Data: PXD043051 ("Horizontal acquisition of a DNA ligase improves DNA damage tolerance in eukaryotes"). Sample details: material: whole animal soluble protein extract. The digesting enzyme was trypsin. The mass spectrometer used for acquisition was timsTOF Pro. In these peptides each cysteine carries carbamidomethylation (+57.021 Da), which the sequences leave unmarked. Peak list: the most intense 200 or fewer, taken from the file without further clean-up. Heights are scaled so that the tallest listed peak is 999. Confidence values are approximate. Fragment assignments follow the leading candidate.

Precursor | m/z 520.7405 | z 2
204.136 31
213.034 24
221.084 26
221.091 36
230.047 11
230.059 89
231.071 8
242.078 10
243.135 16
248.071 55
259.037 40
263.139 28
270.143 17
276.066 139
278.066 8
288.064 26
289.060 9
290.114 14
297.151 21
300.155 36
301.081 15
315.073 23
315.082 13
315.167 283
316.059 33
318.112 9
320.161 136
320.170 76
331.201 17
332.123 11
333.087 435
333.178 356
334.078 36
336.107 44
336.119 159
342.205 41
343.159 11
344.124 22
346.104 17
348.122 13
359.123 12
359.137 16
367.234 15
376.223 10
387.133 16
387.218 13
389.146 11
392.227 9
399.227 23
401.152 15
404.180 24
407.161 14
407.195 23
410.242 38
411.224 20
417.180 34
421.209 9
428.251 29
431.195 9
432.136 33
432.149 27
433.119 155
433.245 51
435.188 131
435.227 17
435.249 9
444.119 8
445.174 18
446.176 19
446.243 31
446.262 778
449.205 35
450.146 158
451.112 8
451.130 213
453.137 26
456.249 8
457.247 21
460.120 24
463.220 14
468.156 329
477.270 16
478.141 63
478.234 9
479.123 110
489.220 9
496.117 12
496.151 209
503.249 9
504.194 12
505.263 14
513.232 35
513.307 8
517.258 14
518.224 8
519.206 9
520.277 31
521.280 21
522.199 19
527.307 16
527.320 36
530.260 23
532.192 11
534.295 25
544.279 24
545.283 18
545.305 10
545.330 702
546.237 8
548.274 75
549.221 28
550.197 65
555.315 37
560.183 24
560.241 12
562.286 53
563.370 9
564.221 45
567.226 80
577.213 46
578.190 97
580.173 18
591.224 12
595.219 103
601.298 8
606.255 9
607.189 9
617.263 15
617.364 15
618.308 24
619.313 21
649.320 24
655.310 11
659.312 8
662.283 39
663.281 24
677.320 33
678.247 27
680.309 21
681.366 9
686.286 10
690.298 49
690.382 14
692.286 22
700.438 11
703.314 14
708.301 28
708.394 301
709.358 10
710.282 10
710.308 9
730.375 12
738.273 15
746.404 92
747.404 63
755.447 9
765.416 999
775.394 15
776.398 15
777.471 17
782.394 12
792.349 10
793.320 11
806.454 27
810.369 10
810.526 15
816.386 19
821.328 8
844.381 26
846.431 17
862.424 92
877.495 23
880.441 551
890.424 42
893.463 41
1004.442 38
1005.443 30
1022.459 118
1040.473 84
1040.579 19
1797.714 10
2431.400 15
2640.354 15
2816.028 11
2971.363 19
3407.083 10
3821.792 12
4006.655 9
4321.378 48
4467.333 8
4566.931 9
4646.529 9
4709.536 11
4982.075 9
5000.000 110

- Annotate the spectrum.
  204.14 y2 +GK, 333.18 y3 +E, 446.26 y4 +L, 545.33 y5 +V, 708.39 y6 +Y, 765.42 y7 +G, 880.44 y8 +D, 276.07 b2 +CD, 333.09 b3 +G, 496.15 b4 +Y, 595.22 b5 +V, 708.30 b6 +L, 315.17 y3-H2O, 428.25 y4-H2O, 527.32 y5-H2O, 690.38 y6-H2O, 862.42 y8-H2O, 315.07 b3-H2O, 478.14 b4-H2O, 577.21 b5-H2O, 690.30 b6-H2O, 248.07 a2, 468.16 a4, 567.23 a5, 680.31 a6, 1040.47 precursor, 221.09 GY internal, 243.14 LE internal, 263.14 YV internal, 300.16 LEG internal, 320.16 GYV internal, 336.12 DGY internal, 342.21 VLE internal, 376.22 YVL internal, 399.23 VLEG internal, 433.25 GYVL internal, 435.19 DGYV internal, 505.26 YVLE internal

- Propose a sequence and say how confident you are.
  CDGYVLEGK
Confidence: secure, 99%
Also possible: n/a